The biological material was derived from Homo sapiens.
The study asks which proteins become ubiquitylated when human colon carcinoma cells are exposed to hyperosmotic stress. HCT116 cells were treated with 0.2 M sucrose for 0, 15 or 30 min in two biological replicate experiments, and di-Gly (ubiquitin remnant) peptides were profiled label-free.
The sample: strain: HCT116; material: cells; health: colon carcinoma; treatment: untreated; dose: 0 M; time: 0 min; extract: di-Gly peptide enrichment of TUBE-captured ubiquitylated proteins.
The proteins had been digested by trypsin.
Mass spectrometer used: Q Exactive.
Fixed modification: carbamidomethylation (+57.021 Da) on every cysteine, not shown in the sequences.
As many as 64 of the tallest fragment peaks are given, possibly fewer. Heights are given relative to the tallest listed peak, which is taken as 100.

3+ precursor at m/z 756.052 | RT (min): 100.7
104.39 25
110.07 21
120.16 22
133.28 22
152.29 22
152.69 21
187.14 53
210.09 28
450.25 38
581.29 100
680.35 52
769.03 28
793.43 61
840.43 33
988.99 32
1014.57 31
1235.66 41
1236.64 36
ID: GSTLDLSDLEAEK[GG]LVMFQR, probability 90%
Monoisotopic mass: 2265.1311 Da; Explained intensity: 49%; Bond coverage: 6 of 18; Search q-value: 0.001; Measured neutral mass: 2265.134 Da; Order not fixed by the main ion series: G1-L6, S7-E10, A11-K13, F17-R19
Assignments:
104.39 25 n/a
110.07 21 n/a
120.16 22 n/a
133.28 22 n/a
152.29 22 n/a
152.69 21 n/a
187.14 53 n/a
210.09 28 n/a
450.25 38 y3+
581.29 100 y4+
680.35 52 y5+
769.03 28 n/a
793.43 61 y6+
840.43 33 y13++
988.99 32 n/a
1014.57 31 n/a
1235.66 41 y9+
1236.64 36 n/a